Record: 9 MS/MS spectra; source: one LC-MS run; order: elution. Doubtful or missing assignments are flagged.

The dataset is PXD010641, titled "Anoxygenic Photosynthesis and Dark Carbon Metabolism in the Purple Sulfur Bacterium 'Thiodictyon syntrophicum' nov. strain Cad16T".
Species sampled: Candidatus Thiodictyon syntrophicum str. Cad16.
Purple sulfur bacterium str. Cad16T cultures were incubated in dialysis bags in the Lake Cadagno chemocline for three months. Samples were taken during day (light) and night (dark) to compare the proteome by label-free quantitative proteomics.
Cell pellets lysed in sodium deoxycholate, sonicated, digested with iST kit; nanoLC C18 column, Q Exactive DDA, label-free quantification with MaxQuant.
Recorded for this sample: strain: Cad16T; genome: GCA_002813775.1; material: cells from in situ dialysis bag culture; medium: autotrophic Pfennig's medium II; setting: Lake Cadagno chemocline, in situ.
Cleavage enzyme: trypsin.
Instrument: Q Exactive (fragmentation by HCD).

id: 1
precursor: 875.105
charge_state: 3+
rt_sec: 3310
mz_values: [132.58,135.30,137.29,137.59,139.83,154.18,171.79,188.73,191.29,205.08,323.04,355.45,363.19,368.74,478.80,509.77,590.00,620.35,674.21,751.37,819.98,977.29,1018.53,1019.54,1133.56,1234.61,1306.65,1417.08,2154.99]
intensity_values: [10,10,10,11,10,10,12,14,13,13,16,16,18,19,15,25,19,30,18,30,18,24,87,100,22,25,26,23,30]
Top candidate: IQAHAVPDGNGGGTITDPGLSASTMVR picked at isotope +1 (about even, 55%)
Neutral mass: 2622.293 Da (M+1 peak)
Marked peaks: 751.37 = y7; 1018.53 = y10; 509.77 = y10^2+; 1133.56 = y11; 1234.61 = y12; 620.35 = b6; 1019.54 = y10 isotope

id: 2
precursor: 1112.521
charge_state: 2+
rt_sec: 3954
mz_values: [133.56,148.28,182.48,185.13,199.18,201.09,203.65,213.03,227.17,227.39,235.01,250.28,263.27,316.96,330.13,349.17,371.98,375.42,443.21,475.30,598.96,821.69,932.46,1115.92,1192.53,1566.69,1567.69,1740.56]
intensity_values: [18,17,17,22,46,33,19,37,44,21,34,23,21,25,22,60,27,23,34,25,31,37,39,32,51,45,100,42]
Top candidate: IIAEETPNYGQGYFQYDSK picked at isotope +1 (about even, 60%)
Neutral mass: 2223.027 Da (M+1 peak)
Marked peaks: 349.17 = y3; 1192.53 = y10; 1566.69 = y13; 227.17 = b2; 199.18 = a2; 330.13 = int AEE; 443.21 = int IAEE; 1567.69 = y13 isotope

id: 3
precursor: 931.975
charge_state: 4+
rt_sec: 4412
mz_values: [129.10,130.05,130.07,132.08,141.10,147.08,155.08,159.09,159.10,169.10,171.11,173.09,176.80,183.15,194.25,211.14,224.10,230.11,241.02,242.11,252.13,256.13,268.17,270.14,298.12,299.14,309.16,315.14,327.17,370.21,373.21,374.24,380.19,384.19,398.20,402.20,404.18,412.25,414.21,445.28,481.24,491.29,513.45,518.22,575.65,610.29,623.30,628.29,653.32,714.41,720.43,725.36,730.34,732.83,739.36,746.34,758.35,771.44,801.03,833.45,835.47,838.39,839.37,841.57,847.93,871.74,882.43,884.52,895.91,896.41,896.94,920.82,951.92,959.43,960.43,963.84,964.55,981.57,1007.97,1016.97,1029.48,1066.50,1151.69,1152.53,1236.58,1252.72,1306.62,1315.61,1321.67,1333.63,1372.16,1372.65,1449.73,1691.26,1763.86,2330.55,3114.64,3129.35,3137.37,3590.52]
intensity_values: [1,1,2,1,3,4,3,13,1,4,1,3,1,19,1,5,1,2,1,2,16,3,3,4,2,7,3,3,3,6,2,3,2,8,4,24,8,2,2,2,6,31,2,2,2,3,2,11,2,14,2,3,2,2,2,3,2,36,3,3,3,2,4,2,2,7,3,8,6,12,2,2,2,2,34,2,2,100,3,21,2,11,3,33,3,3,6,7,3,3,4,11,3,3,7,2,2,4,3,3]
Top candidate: STAEGETGHAHGHLEYLEIVGDPATGLPIGPTAANLK picked at isotope +1 (highly likely, 90%)
Explained intensity: 68% | Species: Candidatus Thiodictyon | Neutral mass: 3723.871 Da (M+1 peak)
Marked peaks: 374.24 = y3; 445.28 = y4; 714.41 = y7; 771.44 = y8; 884.52 = y9; 981.57 = y10; 491.29 = y10^2+; 1151.69 = y12; 1252.72 = y13; 839.37 = b16^2+; 895.91 = b17^2+; 960.43 = b18^2+; 1016.97 = b19^2+; 1066.50 = b20^2+; 730.34 = b21^3+; 1152.53 = b22^2+; 801.03 = b23^3+; 1236.58 = b24^2+; 1315.61 = b26^2+; 1372.16 = b27^2+; 129.10 = y1-18; 964.55 = y10-17; 242.11 = b3-18; 1007.97 = b19-18^2+; 1306.62 = b26-18^2+; 141.10 = int PA-28; 155.08 = int GP; 169.10 = int PA; 171.11 = int GL; 173.09 = int TA; 183.15 = int LP-28; 211.14 = int LP; 230.11 = int ATG; 252.13 = int PAT-18; 256.13 = int GPT; 268.17 = int GLP; 270.14 = int PAT; 327.17 = int PATG; 370.21 = int AANL; 380.19 = int HLE; 896.41 = b17^2+ isotope; 1372.65 = b27^2+ isotope

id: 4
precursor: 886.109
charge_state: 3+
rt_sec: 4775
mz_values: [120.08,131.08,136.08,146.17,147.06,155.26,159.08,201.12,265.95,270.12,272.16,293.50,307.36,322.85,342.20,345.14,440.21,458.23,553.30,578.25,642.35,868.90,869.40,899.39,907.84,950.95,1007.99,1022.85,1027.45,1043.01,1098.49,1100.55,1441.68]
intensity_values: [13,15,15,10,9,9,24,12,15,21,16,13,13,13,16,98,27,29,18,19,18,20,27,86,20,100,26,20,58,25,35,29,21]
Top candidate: SAADILALFQAGGLTQAGAPSHNGHHGG picked at isotope +1 (highly likely, 90%)
Explained intensity: 75% | Species: Candidatus Thiodictyon | Neutral mass: 2655.305 Da (M+1 peak)
Marked peaks: 270.12 = y3; 578.25 = y6; 899.39 = y9; 1027.45 = y11; 1098.49 = y12; 950.95 = y20^2+; 1043.01 = y22^2+; 159.08 = b2; 345.14 = b4; 458.23 = b5; 642.35 = b7; 868.90 = y19-17^2+; 440.21 = b5-18; 553.30 = b6-18; 131.08 = a2; 272.16 = int GLT; 342.20 = int DIL; 120.08 = F immonium; 869.40 = y19-17^2+ isotope

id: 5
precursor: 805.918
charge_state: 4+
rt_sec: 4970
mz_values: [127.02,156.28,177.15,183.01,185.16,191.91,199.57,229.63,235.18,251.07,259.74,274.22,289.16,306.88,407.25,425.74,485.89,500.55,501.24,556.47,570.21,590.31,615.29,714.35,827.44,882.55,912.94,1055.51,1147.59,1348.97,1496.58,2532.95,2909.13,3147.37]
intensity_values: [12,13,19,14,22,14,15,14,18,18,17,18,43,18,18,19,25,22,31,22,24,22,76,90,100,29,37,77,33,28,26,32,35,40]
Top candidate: LAAIGDM(ox)TSDRNEHIIALDGIAVIVNPDNR picked at isotope +1 (highly likely, 90%)
Explained intensity: 47% | Species: Candidatus Thiodictyon | Neutral mass: 3219.643 Da (M+1 peak)
Marked peaks: 289.16 = y2; 501.24 = y4; 615.29 = y5; 714.35 = y6; 827.44 = y7; 912.94 = b17^2+; 1055.51 = b20^2+; 1147.59 = b22^2+

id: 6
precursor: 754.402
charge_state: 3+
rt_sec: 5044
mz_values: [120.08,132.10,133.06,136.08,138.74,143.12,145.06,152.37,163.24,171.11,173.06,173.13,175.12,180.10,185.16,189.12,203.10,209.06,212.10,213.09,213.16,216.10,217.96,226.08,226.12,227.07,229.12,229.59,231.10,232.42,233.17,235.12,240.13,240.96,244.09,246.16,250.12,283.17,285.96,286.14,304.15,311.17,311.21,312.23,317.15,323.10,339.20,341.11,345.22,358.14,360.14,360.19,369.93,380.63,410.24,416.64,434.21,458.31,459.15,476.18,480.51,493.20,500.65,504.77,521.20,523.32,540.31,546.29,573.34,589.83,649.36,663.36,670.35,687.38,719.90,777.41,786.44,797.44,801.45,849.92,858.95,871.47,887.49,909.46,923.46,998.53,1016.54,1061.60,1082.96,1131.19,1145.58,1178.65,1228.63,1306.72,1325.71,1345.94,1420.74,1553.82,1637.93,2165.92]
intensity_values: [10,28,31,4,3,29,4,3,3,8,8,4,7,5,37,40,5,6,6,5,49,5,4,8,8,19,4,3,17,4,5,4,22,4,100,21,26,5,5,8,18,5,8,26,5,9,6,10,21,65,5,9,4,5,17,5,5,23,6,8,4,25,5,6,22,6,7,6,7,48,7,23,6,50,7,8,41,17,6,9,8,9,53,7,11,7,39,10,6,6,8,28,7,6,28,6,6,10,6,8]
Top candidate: VIVIM(ox)GSGIGATEETVNDLVAR picked at isotope +1 (almost certain, 99%)
Explained intensity: 29% | Species: Candidatus Thiodictyon | Neutral mass: 2260.184 Da (M+1 peak)
Marked peaks: 175.12 = y1; 246.16 = y2; 345.22 = y3; 458.31 = y4; 573.34 = y5; 687.38 = y6; 786.44 = y7; 887.49 = y8; 1016.54 = y9; 1145.58 = y10; 213.16 = b2; 312.23 = b3; 670.35 = y6-17; 998.53 = y9-18; 185.16 = a2; 360.14 = int TEE; 360.19 = int VIM(ox)

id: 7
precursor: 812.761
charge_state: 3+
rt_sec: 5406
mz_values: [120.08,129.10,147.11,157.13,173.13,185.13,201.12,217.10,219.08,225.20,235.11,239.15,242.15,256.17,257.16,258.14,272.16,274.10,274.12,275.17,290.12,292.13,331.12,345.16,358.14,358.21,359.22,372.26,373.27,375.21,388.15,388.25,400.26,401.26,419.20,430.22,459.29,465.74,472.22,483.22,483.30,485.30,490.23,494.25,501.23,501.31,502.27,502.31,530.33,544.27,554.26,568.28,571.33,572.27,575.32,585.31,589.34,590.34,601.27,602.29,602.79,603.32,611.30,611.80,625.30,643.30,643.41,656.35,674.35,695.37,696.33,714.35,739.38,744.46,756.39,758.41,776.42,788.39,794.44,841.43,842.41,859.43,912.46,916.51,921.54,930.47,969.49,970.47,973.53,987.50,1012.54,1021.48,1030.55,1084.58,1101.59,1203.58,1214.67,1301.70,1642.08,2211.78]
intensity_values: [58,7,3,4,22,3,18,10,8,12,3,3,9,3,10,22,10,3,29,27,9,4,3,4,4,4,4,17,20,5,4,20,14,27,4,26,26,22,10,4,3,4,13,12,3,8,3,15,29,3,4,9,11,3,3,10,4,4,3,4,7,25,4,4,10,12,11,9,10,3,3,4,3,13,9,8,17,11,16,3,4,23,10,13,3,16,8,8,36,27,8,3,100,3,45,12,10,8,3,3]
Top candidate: TVAM(ox)AIANAAGFSLAGGGDTIAAIQK picked at isotope +1 (almost certain, 99%)
Explained intensity: 68% | Species: Candidatus Thiodictyon | Neutral mass: 2435.261 Da (M+1 peak)
Marked peaks: 147.11 = y1; 275.17 = y2; 388.25 = y3; 459.29 = y4; 530.33 = y5; 643.41 = y6; 744.46 = y7; 916.51 = y9; 973.53 = y10; 1030.55 = y11; 1101.59 = y12; 1214.67 = y13; 1301.70 = y14; 201.12 = b2; 272.16 = b3; 419.20 = b4; 490.23 = b5; 603.32 = b6; 674.35 = b7; 788.39 = b8; 859.43 = b9; 930.47 = b10; 987.50 = b11; 129.10 = y1-18; 257.16 = y2-18; 258.14 = y2-17; 1012.54 = y11-18; 472.22 = b5-18; 585.31 = b6-18; 656.35 = b7-18; 841.43 = b9-18; 842.41 = b9-17; 912.46 = b10-18; 969.49 = b11-18; 970.47 = b11-17; 1203.58 = b13-18; 173.13 = a2; 575.32 = a6; 157.13 = int AI-28; 185.13 = int AI; 217.10 = int FS-18; 219.08 = int AM(ox); 235.11 = int FS; 242.15 = int IQ; 256.17 = int AIA; 274.10 = int GDT; 274.12 = int GFS-18; 290.12 = int AM(ox)A; 292.13 = int GFS; 331.12 = int GGDT; 120.08 = F immonium

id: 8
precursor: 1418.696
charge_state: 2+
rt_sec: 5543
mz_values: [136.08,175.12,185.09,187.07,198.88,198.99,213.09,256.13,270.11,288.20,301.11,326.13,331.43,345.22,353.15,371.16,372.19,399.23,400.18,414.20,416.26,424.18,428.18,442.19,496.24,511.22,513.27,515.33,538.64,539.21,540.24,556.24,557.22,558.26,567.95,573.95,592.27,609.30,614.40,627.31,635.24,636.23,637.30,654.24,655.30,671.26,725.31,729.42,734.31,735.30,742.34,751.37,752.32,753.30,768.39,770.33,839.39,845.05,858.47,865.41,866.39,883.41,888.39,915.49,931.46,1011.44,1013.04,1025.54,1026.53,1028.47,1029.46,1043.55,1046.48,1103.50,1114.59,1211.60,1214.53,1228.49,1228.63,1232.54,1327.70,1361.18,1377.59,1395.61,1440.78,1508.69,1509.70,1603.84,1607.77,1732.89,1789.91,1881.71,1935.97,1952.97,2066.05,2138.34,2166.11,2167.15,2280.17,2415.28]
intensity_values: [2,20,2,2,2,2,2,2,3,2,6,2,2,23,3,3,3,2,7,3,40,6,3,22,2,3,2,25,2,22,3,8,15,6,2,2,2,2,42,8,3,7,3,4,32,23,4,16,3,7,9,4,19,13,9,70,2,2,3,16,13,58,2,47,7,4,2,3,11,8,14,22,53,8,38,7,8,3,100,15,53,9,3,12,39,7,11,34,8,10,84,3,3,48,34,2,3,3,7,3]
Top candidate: DPGTGENVLYGEYLVNAQGEDVVAGIR picked at isotope +1 (almost certain, 99%)
Explained intensity: 87% | Species: Candidatus Thiodictyon | Neutral mass: 2835.377 Da (M+1 peak)
Marked peaks: 175.12 = y1; 288.20 = y2; 345.22 = y3; 416.26 = y4; 515.33 = y5; 614.40 = y6; 729.42 = y7; 858.47 = y8; 915.49 = y9; 1043.55 = y10; 1114.59 = y11; 1228.63 = y12; 1327.70 = y13; 1440.78 = y14; 1603.84 = y15; 1732.89 = y16; 1789.91 = y17; 1952.97 = y18; 2066.05 = y19; 213.09 = b2; 270.11 = b3; 371.16 = b4; 428.18 = b5; 557.22 = b6; 671.26 = b7; 770.33 = b8; 883.41 = b9; 1046.48 = b10; 1103.50 = b11; 1232.54 = b12; 1395.61 = b13; 1508.69 = b14; 1607.77 = b15; 399.23 = y4-17; 1025.54 = y10-18; 1026.53 = y10-17; 1211.60 = y12-17; 353.15 = b4-18; 539.21 = b6-18; 654.24 = b7-17; 752.32 = b8-18; 753.30 = b8-17; 865.41 = b9-18; 866.39 = b9-17; 1028.47 = b10-18; 1029.46 = b10-17; 1214.53 = b12-18; 1377.59 = b13-18; 185.09 = a2; 400.18 = a5; 742.34 = a8; 187.07 = int GE; 256.13 = int PGT; 301.11 = int GEN; 442.19 = int PGTGE; 556.24 = int PGTGEN; 136.08 = Y immonium; 1509.70 = b14 isotope

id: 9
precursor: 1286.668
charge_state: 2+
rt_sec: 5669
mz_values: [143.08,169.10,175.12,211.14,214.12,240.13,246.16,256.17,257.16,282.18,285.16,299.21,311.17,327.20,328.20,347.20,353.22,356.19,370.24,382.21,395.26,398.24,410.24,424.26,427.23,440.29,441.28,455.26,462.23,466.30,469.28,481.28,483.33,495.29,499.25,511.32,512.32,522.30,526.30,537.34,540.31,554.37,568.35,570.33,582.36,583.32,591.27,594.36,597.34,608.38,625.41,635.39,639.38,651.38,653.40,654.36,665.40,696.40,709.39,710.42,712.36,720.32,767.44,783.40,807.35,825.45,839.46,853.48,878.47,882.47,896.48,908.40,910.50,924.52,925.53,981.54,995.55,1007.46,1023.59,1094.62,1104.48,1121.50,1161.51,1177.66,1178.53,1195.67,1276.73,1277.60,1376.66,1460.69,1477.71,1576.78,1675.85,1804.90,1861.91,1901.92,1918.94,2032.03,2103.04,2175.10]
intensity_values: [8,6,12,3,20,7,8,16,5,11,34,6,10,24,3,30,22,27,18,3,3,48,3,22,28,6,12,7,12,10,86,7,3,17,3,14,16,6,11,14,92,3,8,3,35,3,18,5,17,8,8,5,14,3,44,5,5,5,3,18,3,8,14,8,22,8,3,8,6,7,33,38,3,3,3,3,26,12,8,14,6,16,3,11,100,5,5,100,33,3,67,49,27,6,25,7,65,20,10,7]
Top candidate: AAAALAALGGEVVTVVGNVTSEEDTAR picked at isotope +1 (almost certain, 99%)
Explained intensity: 75% | Species: Candidatus Thiodictyon | Neutral mass: 2571.321 Da (M+1 peak)
Marked peaks: 175.12 = y1; 246.16 = y2; 347.20 = y3; 462.23 = y4; 591.27 = y5; 720.32 = y6; 807.35 = y7; 908.40 = y8; 1007.46 = y9; 1121.50 = y10; 1178.53 = y11; 1277.60 = y12; 1376.66 = y13; 1477.71 = y14; 1576.78 = y15; 1675.85 = y16; 1804.90 = y17; 1861.91 = y18; 1918.94 = y19; 2032.03 = y20; 2103.04 = y21; 143.08 = b2; 214.12 = b3; 285.16 = b4; 398.24 = b5; 469.28 = b6; 540.31 = b7; 653.40 = b8; 710.42 = b9; 767.44 = b10; 896.48 = b11; 995.55 = b12; 1094.62 = b13; 1195.67 = b14; 1104.48 = y10-17; 1460.69 = y14-17; 1901.92 = y19-17; 522.30 = b7-18; 635.39 = b8-18; 878.47 = b11-18; 1177.66 = b14-18; 1276.73 = b15-18; 257.16 = a4; 370.24 = a5; 441.28 = a6; 512.32 = a7; 625.41 = a8; 256.17 = int AAL; 327.20 = int AAAL